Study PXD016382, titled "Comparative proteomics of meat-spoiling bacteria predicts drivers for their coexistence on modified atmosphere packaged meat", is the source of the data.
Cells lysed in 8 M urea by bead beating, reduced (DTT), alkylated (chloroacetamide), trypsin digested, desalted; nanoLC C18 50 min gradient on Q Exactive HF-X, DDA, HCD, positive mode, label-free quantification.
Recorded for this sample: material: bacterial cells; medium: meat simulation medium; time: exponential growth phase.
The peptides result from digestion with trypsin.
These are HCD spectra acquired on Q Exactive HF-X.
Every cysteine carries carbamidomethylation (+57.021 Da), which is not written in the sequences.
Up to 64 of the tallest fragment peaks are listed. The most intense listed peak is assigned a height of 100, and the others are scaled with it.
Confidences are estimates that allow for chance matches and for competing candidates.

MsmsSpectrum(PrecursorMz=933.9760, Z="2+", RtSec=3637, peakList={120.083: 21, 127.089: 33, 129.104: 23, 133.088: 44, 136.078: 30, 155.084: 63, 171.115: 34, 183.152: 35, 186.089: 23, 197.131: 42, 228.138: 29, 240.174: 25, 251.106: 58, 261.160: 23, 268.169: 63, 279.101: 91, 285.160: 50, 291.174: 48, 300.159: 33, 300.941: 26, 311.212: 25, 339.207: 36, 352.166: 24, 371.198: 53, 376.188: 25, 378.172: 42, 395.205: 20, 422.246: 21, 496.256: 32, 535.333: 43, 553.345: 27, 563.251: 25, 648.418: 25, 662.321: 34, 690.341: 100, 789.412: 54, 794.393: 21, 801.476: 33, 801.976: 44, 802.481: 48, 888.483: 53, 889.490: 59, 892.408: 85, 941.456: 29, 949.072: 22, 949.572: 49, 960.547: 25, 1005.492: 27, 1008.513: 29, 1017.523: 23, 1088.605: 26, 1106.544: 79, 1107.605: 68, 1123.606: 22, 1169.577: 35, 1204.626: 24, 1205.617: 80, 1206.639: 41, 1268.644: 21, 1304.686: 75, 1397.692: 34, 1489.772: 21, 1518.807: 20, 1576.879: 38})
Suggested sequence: DYVGQVVTIGCWLDNK (confidence 0.90)
Calculated monoisotopic mass: 1865.8982 Da
Explained intensity: 31%
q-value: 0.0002
Measured neutral mass: 1865.937 Da
Order not shown by the fragments: D1-Y2, G4-Q5, G10-L13, N15-K16
Marked peaks:
y1-H2O 129.104
imm Y 136.078
a2 251.106
y2 261.160
b2 279.101
int. VGQ 285.160
y3 376.188
b3 378.172
b5 563.251
b6 662.321
y7 892.408
y8 1005.492
y9 1106.544
y10 1205.617
y11 1304.686
y13 1489.772